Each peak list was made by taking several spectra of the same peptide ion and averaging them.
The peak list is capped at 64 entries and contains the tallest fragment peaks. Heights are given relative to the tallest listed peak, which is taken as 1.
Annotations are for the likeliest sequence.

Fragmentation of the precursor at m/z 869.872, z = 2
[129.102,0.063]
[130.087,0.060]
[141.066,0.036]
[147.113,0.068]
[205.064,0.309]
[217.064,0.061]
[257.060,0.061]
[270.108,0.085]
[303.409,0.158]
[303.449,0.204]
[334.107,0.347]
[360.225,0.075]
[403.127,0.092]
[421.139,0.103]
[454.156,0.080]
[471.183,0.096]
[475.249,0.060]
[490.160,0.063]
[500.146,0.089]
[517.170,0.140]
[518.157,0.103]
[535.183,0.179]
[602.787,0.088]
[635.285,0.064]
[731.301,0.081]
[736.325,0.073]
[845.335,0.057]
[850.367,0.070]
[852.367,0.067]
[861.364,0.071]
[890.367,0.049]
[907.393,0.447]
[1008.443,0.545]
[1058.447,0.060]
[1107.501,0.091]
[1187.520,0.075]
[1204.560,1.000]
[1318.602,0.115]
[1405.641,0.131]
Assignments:
m/z 147.113: y1+ +K
m/z 360.225: y3+ +NV
m/z 475.249: y4+ +D
m/z 635.285: y5+ +C[Carbamidomethyl]
m/z 736.325: y6+ +T
m/z 850.367: y7+ +N
m/z 907.393: y8+ +G
m/z 1008.443: y9+ +T
m/z 1107.501: y10+ +V
m/z 1204.560: y11+ +P
m/z 602.787: y11++
m/z 1318.602: y12+ +N
m/z 1405.641: y13+ +S
m/z 205.064: b2+ +M[Oxidation]G
m/z 334.107: b3+ +E
m/z 421.139: b4+ +S
m/z 535.183: b5+ +N
m/z 731.301: b7+ +PV
m/z 129.102: y1-H2O+
m/z 130.087: y1-NH3+
m/z 890.367: y8-NH3+
m/z 1187.520: y11-NH3+
m/z 141.066: b2-CH4SO+
m/z 270.108: b3-CH4SO+
m/z 403.127: b4-H2O+
m/z 471.183: b5-CH4SO+
m/z 517.170: b5-H2O+
m/z 518.157: b5-NH3+
m/z 861.364: parent-NH3++
Top candidate: M[Oxidation]GESNPVTGNTC[Carbamidomethyl]DNVK (99%)
Chemical formula: C67H111N21O29S2
Bonds covered: 13 of 15
Source protein: Outer membrane protein A (ompA, P0A910)
Organism: Escherichia coli
Stretches of unproven order: M1-G2, N14-V15

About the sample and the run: Source organism: Escherichia coli. The data were collected using HCD fragmentation.